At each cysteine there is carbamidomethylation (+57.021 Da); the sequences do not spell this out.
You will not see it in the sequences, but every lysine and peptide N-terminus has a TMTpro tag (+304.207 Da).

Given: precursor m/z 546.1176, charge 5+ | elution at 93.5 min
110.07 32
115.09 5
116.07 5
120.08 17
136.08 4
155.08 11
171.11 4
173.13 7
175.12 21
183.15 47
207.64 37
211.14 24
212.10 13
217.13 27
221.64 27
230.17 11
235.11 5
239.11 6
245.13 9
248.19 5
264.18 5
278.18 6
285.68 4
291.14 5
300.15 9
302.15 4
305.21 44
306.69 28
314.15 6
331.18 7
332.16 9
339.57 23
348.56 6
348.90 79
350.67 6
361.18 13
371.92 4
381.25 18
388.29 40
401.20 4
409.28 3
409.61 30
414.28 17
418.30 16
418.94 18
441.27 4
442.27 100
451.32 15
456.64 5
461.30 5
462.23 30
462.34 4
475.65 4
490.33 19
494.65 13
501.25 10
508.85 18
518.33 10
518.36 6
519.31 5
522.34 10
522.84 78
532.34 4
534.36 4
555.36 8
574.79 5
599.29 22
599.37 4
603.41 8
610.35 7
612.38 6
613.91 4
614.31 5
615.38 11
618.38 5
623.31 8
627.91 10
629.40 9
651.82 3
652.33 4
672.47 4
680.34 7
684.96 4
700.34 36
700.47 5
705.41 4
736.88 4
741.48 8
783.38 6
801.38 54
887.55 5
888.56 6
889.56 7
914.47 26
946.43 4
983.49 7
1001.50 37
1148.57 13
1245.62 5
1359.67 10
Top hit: HIGKPLLGGPFSLTTHTGER
Estimated confidence: 0.99
Mods: only the fixed ones | Chemical formula: C111[13C]14H202N30[15N]4O33 | Calculated mass: 2725.5525 Da | Precursor mass error: -0.3 ppm | Bonds covered: 18 of 19 | Protein: Protein SCO1 homolog, mitochondrial (SCO1, O75880) | Residues: 130-149
Fragment ions:
y1	175.12
y3	361.18
y4	462.23
y5	599.29
y5²⁺	300.15
y6	700.34
y6²⁺	350.67
y7	801.38
y7²⁺	401.20
y8	914.47
y9	1001.50
y9²⁺	501.25
y10	1148.57
y10²⁺	574.79
y11	1245.62
y11²⁺	623.31
y12²⁺	651.82
y13	1359.67
y13²⁺	680.34
y14²⁺	736.88
b1	442.27
b1²⁺	221.64
b2	555.36
b2²⁺	278.18
b3	612.38
b3²⁺	306.69
b4²⁺	522.84
b4³⁺	348.90
b5³⁺	381.25
b6²⁺	627.91
b6³⁺	418.94
b7³⁺	456.64
b8³⁺	475.65
b9²⁺	741.48
b9³⁺	494.65
y5-H2O²⁺	291.14
y7-H2O	783.38
y9-H2O	983.49
y11-H2O²⁺	614.31
a1	414.28
int(GP)	155.08
int(IG)	171.11
int(PL-CO)	183.15
int(PL)	211.14
int(GGP)	212.10
int(PF-CO)	217.13
int(FS)	235.11
int(TH)	239.11
int(PF)	245.13
int(GPF)	302.15
int(PFS-H2O)	314.15
int(PFS)	332.16
int(GK-CO)	462.34
int(GK)	490.33
int(IGK)	603.41
int(IGKP)	700.47
Imm-H	110.07
Imm-F	120.08
tag ion	305.21
y12²⁺+i	652.33

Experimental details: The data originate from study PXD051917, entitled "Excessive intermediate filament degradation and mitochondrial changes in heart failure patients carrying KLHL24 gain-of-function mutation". Material from Homo sapiens was analysed. Proteins were subjected to digestion with trypsin. Instrument: Orbitrap Exploris 480, HCD.